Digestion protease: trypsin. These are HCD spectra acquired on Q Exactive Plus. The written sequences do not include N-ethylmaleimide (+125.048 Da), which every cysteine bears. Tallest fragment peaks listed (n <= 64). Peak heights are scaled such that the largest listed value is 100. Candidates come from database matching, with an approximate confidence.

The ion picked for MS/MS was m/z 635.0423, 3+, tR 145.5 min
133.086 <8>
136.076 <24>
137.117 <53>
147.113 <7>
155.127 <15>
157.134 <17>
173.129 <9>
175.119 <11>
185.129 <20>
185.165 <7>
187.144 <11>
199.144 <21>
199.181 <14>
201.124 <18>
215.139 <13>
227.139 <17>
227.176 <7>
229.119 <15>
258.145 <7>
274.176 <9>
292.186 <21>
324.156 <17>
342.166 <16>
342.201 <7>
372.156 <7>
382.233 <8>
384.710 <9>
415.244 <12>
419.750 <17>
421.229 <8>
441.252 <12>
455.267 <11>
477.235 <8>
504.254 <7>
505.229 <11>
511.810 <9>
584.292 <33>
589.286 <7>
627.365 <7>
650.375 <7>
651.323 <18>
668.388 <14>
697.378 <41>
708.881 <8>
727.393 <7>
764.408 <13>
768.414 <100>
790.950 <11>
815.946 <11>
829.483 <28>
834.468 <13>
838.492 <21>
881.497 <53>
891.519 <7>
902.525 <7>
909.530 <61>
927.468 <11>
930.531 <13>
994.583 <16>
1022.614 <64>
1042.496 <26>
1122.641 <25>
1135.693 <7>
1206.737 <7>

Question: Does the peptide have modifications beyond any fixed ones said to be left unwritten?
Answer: Yes, record a heavy SILAC label on K1 and a heavy SILAC label on K17.

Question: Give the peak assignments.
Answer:
mz,ion
136.08,Y immonium
137.12,y(1)-H2O
155.13,y(1)
157.13,int. AL-CO
185.13,int. AL
187.14,int. TL-CO
199.18,int. LI-CO
215.14,int. TL
227.18,int. LI
274.18,y(2)-H2O
292.19,y(2)
382.23,b(7)-H2O^2
384.71,y(6)^2
419.75,b(8)^2
421.23,y(3)
441.25,y(7)^2
455.27,b(9)^2
477.24,int. ALYE
511.81,b(10)^2
584.29,y(4)
650.38,b(6)-H2O
668.39,b(6)
697.38,y(5)
768.41,y(6)
790.95,y(14)^2
834.47,y(15)^2
838.49,b(8)
881.50,y(7)
891.52,b(9)-H2O
909.53,b(9)
994.58,y(8)
1022.61,b(10)
1122.64,y(10)
1135.69,b(11)
1206.74,b(12)

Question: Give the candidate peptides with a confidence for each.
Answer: K(+8.01)VSPFTLGALIALYEHK(+8.01) (prob. 0.99)

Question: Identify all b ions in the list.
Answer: b6, b8, b9, b10, b11 and b12.

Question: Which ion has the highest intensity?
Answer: The peak at m/z 768.414 is the ion y(6), which here means the last 6 residues (ALYEHK), charge 1+.

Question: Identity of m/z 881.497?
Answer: The signal at m/z 881.497 corresponds to y(7), namely the last 7 residues (IALYEHK), charge 1+.

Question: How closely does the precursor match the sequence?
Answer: Using the theoretical m/z of 635.0389, one obtains an error of +5.3 ppm.